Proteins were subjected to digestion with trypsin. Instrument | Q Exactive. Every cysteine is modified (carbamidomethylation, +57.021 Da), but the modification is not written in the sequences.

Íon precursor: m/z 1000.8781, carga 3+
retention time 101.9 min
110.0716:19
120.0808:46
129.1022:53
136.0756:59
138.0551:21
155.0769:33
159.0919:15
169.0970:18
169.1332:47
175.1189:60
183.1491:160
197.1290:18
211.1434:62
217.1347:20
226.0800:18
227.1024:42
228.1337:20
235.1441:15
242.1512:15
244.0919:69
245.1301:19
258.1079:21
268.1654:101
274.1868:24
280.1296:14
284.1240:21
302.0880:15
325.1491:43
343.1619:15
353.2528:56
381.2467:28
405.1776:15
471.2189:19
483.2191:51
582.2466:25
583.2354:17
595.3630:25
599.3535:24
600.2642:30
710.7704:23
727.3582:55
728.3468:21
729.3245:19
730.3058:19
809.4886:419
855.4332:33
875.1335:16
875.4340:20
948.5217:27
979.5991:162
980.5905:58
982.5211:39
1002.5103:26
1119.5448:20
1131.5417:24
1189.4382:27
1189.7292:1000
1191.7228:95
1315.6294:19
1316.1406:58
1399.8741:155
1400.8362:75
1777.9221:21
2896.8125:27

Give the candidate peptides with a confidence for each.
ENVQEFKPFPEGAQPIPIGLPLPVEVR - 99%

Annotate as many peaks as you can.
{"Imm-F": 120.0808, "int(PV-28)": 169.1332, "y1": 175.1189, "int(PI-28)": 183.1491, "int(PV)": 197.1290, "int(PI)": 211.1434, "int(PF-28)": 217.1347, "b2-18": 226.0800, "int(PE)": 227.1024, "int(VQ)": 228.1337, "b2": 244.0919, "int(PF)": 245.1301, "int(QE)": 258.1079, "int(PIG)": 268.1654, "y2": 274.1868, "int(PEG)": 284.1240, "b3-18": 325.1491, "b3": 343.1619, "int(IPIG)": 381.2467, "int(QEF)": 405.1776, "b4": 471.2189, "int(PEGAQ)": 483.2191, "b5-18": 582.2466, "b5-17": 583.2354, "y11^2+": 595.3630, "y5": 599.3535, "b5": 600.2642, "b13-18^2+": 728.3468, "b6-18": 729.3245, "b6-17": 730.3058, "y7": 809.4886, "b7": 875.4340, "y9": 979.5991, "b18-18^2+": 1002.5103, "b9": 1119.5448, "y11": 1189.7292, "y13": 1399.8741}

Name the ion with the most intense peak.
What appears at m/z 1189.7292 is y11, namely the last 11 residues (PIGLPLPVEVR), charge 1+.

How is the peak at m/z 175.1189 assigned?
Peak at m/z 175.1189, assigned y1: the last residue (R), charge 1+.